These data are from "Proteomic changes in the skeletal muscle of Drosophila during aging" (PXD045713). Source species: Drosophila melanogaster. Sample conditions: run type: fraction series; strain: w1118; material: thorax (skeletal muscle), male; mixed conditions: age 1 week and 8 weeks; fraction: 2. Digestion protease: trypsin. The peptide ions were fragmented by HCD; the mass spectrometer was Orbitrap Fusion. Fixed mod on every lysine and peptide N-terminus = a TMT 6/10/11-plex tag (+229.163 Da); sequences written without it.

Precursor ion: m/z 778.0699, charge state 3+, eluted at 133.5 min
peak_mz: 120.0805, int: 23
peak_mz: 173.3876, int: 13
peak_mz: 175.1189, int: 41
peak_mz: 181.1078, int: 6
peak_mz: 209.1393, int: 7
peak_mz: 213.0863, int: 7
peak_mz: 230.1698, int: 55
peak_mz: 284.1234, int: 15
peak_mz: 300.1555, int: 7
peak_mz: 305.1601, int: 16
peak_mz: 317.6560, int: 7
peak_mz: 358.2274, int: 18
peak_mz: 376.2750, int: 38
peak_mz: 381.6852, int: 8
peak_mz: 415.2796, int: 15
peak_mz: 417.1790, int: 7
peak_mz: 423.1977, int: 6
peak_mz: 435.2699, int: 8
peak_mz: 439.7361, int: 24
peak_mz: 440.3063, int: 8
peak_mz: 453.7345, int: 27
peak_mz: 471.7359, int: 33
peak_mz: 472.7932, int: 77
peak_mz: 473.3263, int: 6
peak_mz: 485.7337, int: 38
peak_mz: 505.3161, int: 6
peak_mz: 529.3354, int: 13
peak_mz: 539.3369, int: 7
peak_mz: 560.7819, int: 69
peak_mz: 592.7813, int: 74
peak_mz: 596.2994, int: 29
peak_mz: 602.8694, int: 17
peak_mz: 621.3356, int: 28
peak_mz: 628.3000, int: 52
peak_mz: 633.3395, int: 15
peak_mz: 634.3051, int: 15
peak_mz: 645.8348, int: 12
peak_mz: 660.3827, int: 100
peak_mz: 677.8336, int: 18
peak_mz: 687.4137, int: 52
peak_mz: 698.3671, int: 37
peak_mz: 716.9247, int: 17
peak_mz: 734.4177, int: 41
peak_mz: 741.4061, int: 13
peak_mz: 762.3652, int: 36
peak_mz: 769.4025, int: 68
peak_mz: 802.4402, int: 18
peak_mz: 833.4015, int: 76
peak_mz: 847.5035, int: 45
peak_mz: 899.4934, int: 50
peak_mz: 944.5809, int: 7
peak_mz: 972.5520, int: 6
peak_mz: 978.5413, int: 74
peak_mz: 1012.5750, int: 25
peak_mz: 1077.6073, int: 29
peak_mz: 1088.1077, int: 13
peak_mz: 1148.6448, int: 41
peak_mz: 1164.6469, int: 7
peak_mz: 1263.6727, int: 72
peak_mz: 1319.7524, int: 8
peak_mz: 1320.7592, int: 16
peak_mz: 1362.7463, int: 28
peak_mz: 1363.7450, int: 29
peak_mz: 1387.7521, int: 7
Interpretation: QM[Oxidation]EQAHVDAVMILGEIFR
Probability: 99%
Elemental formula: C99[13C]4H167N26[15N]O30S2; Error: -1.7 ppm; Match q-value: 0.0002; Measured neutral mass: 2331.188 Da
Fragment matches: {"175.1189": "y(1)+", "435.2699": "y(3)+", "621.3356": "y(5)+", "734.4177": "y(6)+", "847.5035": "y(7)+", "978.5413": "y(8)+", "1077.6073": "y(9)+", "1148.6448": "y(10)+", "1263.6727": "y(11)+", "1362.7463": "y(12)+", "358.2274": "b(1)+", "634.3051": "b(3)+", "762.3652": "b(4)+", "833.4015": "b(5)+", "485.7337": "b(6)++", "592.7813": "b(8)++", "628.3000": "b(9)++", "677.8336": "b(10)++", "305.1601": "y(2)-NH3+", "741.4061": "y(13)-H2O++", "698.3671": "b(4)-CH4SO+", "769.4025": "b(5)-CH4SO+", "300.1555": "int. LGE", "417.1790": "int. DAVM", "423.1977": "int. AHVD", "120.0805": "imm(F)", "230.1698": "whole tag", "1363.7450": "y(12)+ isotope"}